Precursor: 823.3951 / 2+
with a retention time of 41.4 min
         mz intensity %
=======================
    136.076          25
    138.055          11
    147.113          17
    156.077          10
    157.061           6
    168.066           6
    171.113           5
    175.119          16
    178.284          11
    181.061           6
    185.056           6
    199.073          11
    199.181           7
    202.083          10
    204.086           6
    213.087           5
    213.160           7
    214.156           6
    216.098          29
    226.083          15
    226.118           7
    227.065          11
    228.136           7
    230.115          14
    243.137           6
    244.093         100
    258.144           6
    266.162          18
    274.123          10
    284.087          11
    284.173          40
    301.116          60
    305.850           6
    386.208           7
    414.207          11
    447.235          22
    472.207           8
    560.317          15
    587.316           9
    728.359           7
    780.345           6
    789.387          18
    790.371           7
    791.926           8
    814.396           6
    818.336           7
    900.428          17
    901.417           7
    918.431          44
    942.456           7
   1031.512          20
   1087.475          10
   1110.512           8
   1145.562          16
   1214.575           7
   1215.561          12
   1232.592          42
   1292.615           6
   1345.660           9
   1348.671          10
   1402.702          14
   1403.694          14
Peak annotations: 136.076 imm Y; 147.113 y1; 171.113 GL internal; 202.083 SN internal; 216.098 a2; 226.083 b2-H2O; 227.065 b2-NH3; 228.136 NI internal; 244.093 b2; 258.144 GLS internal; 266.162 y2-H2O; 284.087 b3-NH3; 284.173 y2; 301.116 b3; 447.235 y3; 472.207 IEND internal; 560.317 y4; 728.359 b7; 789.387 y6; 814.396 precursor-H2O(2+); 900.428 y7-H2O; 901.417 y7-NH3; 918.431 y7; 1031.512 y8; 1145.562 y9; 1214.575 y10-H2O; 1215.561 y10-NH3; 1232.592 y10; 1345.660 y11; 1402.702 y12; 1403.694 y12 M+1
Putative IDs:
1. NEGLSNIENDLYHK - 0.99
Modifications: none | Formula: C70H108N20O26 | Bond coverage: 11 of 13 | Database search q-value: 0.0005 | Measured neutral mass: 1644.776 Da | Residues the ladder does not order: N1-E2, N9-D10

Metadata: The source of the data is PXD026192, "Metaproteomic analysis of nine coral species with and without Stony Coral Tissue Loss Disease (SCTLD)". The sample: organism: Pseudodiploria clivosa; material: coral nubbin (tissue with skeleton). Protein digestion was performed with trypsin. Source instrument: Orbitrap Fusion Lumos.